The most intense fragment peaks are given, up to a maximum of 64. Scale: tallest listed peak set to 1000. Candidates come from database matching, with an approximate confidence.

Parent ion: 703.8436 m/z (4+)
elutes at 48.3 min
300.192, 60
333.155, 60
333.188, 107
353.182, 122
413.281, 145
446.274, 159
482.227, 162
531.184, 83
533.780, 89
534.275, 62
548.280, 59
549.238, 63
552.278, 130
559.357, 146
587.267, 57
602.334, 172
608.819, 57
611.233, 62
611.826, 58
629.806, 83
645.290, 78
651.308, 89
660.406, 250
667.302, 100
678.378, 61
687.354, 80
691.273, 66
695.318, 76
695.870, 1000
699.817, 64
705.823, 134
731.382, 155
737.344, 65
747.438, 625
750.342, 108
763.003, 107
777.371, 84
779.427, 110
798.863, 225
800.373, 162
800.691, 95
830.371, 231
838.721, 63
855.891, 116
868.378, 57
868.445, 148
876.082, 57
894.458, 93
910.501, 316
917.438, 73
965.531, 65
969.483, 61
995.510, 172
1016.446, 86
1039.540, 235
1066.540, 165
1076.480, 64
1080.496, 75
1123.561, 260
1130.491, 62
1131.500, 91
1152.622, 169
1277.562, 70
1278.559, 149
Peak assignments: 602.33 (y4); 731.38 (y5 +E); 868.45 (y6 +H); 969.48 (y7 +T); 1066.54 (y8 +P); 533.78 (y8 2+); 699.82 (y11 2+ +GC(+57.02)D); 750.34 (y12 2+ +T); 798.86 (y13 2+ +P); 855.89 (y14 2+ +N); 763.00 (y19 3+); 800.69 (y20 3+ +L); 876.08 (y22 3+ +II); 300.19 (b3 +SVI); 413.28 (b4 +I); 965.53 (b9); 608.82 (b11 2+ +HN)
Potential peptides:
#1 SVIILHAC(+57.02)AHNPTGC(+57.02)DPTHEQWIR, probability 99%
Elemental formula: C121H186N38O36S2; Calculated mass: 2811.3333 Da; Error: +4.2 ppm; Share of listed intensity explained: 22%; Backbone bonds with an ion: 14 of 23; Order taken from the database: S1-V2, H6-A9, G14-D16, Q21-R24

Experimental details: The origin of the sample is Adineta vaga. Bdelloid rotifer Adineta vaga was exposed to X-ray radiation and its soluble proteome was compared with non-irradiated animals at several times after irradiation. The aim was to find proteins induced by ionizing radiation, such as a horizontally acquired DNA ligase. Experimental condition: material: whole animal soluble protein extract. Cleavage enzyme: trypsin. The peptides were measured on timsTOF Pro.